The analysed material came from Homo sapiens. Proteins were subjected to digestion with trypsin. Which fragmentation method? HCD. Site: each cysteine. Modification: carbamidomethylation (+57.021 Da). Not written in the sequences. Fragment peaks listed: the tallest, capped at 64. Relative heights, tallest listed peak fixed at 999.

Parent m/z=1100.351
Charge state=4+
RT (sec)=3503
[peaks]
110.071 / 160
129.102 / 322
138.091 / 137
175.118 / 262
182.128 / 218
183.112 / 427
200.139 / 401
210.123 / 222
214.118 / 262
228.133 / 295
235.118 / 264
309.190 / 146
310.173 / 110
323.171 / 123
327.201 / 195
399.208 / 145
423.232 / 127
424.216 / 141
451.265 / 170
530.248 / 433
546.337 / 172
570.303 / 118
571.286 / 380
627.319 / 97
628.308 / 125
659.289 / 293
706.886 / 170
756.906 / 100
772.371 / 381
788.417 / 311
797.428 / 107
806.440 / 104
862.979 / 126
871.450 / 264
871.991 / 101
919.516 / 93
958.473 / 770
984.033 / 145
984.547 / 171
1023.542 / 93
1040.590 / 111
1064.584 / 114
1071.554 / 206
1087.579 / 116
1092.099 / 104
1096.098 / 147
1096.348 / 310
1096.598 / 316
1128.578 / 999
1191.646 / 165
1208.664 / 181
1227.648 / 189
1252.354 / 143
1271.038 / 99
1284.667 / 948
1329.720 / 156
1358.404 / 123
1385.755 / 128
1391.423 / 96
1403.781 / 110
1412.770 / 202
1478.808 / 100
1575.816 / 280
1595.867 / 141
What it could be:
- QVVNFGPGPAKLPHSVLLEIQKELLDYKGVGISVLEMSHR, probability 0.99
PTMs: none
Molecular formula: C200H325N53O56S
Backbone bonds with an ion: 21 of 39
From protein: Phosphoserine aminotransferase (PSAT1, Q9Y617)
Organism: Homo sapiens
Order taken from the database: Q1-V2, N4-F5, G6-L12, P13-H14, S15-V16, L17-Q21, E23-D26, S38-H39
Peak assignments:
- 1128.578: y10+
- 1284.667: y12+
- 958.473: y8+
- 530.248: y4+
- 200.139: a2+
- 772.371: y6+
- 571.286: b5-NH3+
- 1096.598: precursor-NH3++++ M+2
- 788.417: y14++
- 1096.348: precursor-NH3++++ M+1
- 228.133: b2+
- 659.289: y5+
- 1575.816: y14+
- 871.450: y7+
- 235.118: int PH
- 214.118: int VN
- 175.118: y1+
- 210.123: b2-H2O+
- 1071.554: y9+
- 1412.770: y13+
- 327.201: b3+
- 1227.648: y11+
- 1208.664: b12+
- 706.886: y13++
- 451.265: int PGPAK
- 1191.646: b12-NH3+
- 110.071: immonium H
- 1096.098: precursor-NH3++++
- 309.190: b3-H2O+
- 399.208: y3+
- 984.033: b19-NH3++
- 424.216: b4-NH3+
- 1595.867: y28++
- 1385.755: y24++
- 423.232: b4-H2O+
- 862.979: b17-NH3++
- 628.308: b6-NH3+
- 323.171: int PGPA
- 570.303: b5-H2O+
- 1087.579: y19++
- 1040.590: b20-NH3++
- 1403.781: b26-NH3++
- 310.173: b3-NH3+
- 806.440: b16-NH3++
- 1478.808: y26++
- 756.906: b15-NH3++
- 1271.038: y35+++
- 627.319: b6-H2O+
- 919.516: b18-NH3++
- 1023.542: y18++